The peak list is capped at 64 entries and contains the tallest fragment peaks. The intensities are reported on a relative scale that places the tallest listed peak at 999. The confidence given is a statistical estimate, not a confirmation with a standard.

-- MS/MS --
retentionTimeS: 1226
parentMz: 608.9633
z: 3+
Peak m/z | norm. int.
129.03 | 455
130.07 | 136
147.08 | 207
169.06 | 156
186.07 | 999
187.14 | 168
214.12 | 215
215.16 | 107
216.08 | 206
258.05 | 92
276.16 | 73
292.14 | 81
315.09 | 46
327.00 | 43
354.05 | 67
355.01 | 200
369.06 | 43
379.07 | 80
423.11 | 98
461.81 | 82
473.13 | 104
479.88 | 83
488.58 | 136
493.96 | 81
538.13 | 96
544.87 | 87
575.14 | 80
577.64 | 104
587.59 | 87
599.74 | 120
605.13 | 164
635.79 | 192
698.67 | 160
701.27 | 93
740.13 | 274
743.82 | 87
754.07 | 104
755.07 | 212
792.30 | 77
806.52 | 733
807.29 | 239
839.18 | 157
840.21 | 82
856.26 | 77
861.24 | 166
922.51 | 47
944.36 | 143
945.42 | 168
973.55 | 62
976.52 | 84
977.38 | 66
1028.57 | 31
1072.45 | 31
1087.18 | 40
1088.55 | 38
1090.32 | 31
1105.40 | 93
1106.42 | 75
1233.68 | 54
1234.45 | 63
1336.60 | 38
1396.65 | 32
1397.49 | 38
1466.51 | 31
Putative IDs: {"NVSQYKEHVTSEFEK": "99%"}
Mass error: -0.5 ppm
Matched intensity: 53%
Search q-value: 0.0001
Fragment assignments:
129.03 y1-H2O
147.08 y1
186.07 a2
214.12 b2
258.05 y2-H2O
276.16 y2
423.11 y3
479.88 y8-H2O++
488.58 y8++
493.96 b8++
538.13 y13+++
575.14 b5-NH3
698.67 y11++
740.13 y6
806.52 y13++
839.18 y7
840.21 y7 iso1
856.26 y14++
976.52 y8
977.38 y8 iso1
1105.40 y9
1106.42 y9 iso1
1233.68 y10
1396.65 y11

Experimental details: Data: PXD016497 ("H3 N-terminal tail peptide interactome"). The biological source of the sample is Xenopus laevis. Digestion was done with trypsin. The spectra come from Orbitrap Fusion, and fragmentation was by HCD. Fragments were measured at unit resolution, so match them within 0.5 m/z.